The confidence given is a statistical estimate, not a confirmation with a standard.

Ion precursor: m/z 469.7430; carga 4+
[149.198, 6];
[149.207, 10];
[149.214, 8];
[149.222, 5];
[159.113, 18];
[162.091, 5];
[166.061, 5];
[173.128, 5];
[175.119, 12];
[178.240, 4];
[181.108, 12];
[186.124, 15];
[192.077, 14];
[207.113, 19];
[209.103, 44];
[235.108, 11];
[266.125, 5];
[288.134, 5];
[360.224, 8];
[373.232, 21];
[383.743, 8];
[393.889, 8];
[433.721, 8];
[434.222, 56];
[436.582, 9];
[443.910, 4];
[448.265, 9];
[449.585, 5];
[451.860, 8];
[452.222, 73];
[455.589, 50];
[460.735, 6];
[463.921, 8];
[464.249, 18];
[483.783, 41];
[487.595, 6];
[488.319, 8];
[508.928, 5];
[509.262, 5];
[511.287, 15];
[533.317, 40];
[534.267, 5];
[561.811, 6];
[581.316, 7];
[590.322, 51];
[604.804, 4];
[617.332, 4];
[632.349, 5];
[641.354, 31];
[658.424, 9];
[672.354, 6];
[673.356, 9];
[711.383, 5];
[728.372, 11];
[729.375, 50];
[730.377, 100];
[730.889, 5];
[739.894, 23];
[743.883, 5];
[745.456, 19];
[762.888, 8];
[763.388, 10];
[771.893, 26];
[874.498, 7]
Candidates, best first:
1. FSVGGM(ox)TDVAEIKGHRR, 0.99
Modified residues: oxidation on M6
Elemental formula: C79H130N26O25S
Calculated monoisotopic mass: 1874.9421 Da
Error: +0.4 ppm
Intensity explained: 24%
Protein's organism: Homo sapiens
Precursor neutral mass: 1874.943 Da
Order not shown by the fragments: F1-S2, G4-M6, T7-D8, I12-R16
Assigned peaks: y1 (175.12), y6++ (383.74), y7++ (448.27), y8++ (483.78), y9++ (533.32), y11++ (641.35), y14++ (771.89), b2 (235.11), y11-H2O++ (632.35), y14-CH4SO++ (739.89), y14-H2O++ (762.89), a2 (207.11), y14-H2O++ M+1 (763.39)

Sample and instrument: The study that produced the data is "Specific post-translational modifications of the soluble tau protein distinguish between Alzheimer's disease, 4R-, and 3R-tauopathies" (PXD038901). The origin of the sample is Homo sapiens. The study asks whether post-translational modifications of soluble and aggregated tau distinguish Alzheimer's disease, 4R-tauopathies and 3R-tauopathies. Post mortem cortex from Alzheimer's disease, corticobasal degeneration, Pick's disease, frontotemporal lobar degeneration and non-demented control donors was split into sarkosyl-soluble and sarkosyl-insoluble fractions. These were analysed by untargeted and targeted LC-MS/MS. Sample details: material: post mortem brain cortex. Proteolytic enzyme: trypsin. Instrument: Orbitrap Fusion Lumos (fragmentation by HCD).